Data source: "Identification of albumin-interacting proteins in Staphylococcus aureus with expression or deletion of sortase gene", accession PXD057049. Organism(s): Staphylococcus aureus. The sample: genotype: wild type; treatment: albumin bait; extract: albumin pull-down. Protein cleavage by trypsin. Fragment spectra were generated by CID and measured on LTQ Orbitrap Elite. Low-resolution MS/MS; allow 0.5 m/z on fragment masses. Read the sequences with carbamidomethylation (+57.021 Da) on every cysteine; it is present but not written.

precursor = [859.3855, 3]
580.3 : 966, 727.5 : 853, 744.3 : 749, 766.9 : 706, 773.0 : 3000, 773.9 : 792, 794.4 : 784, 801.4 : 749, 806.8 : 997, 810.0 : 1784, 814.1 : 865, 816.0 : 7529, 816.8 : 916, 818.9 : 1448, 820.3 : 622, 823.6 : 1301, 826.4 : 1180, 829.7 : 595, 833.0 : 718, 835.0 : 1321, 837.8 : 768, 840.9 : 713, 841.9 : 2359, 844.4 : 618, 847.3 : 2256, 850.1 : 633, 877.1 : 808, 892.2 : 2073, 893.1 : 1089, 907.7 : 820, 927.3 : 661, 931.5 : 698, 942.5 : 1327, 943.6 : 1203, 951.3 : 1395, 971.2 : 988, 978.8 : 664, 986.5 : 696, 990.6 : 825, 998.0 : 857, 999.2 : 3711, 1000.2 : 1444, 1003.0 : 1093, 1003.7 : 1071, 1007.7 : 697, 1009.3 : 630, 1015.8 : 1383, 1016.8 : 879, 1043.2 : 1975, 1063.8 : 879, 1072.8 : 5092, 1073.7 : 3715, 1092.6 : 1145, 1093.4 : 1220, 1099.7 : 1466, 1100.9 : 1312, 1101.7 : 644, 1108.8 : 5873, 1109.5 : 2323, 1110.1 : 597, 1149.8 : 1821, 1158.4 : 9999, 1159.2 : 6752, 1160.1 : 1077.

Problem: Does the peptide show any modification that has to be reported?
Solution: Nope.

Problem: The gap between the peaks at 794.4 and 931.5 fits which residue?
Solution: Peak-to-peak difference 137.1; matches histidine (H), residue mass 137.1.

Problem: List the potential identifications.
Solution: TCVADESHAGCEKSLHTLFGDEL [0.99]

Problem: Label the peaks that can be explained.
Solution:
580.3  y5+
773.0  b21+++
794.4  y7+
816.0  b22+++
823.6  b15++
892.2  b16++
907.7  y16++
931.5  y8+
951.3  y17++
999.2  b18++
1015.8  y18++
1072.8  b19++
1100.9  b20++
1108.8  y20++
1158.4  y21++ or b21++

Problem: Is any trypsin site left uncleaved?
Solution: 1; cleavage was missed after K13.

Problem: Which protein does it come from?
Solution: Albumin (ALB, P02769, Bos taurus), residues 76 to 98.

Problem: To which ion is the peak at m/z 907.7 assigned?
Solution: m/z 907.7 is assigned as y16++, that is, the last 16 residues (HAGCEKSLHTLFGDEL), charge 2+.